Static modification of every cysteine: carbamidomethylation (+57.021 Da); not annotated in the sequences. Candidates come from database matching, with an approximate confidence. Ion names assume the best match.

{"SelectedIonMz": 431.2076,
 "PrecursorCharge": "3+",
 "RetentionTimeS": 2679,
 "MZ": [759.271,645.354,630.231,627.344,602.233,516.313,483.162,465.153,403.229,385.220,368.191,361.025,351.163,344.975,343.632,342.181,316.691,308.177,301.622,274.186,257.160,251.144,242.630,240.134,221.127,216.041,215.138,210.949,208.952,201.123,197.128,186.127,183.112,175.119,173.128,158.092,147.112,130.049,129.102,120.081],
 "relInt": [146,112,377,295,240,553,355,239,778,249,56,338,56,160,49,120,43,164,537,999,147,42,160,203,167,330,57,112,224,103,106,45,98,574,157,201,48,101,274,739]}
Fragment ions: 175.119 -> y1, 274.186 -> y2, 403.229 -> y3, 516.313 -> y4, 645.354 -> y5, 257.160 -> b2, 158.092 -> y1-NH3, 385.220 -> y3-H2O, 627.344 -> y5-H2O, 240.134 -> b2-NH3, 120.081 -> b2-H2O++, 483.162 -> b3-NH3, 630.231 -> b4-NH3, 759.271 -> b5-NH3, 216.041 -> Y(ph) immonium
Call: QKY(ph)FELEVR
Conf.: 0.99
Formula: C56H87N14O19P; Monoisotopic mass: 1290.6010 Da; Error: +0.0 ppm; Bonds covered: 6 of 8; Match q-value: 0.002; Measured neutral mass: 1290.601 Da

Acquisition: The sample analysed here came from Homo sapiens. Sample conditions: material: cancer cell line. Digestion: trypsin. The instrument used was Q Exactive Plus.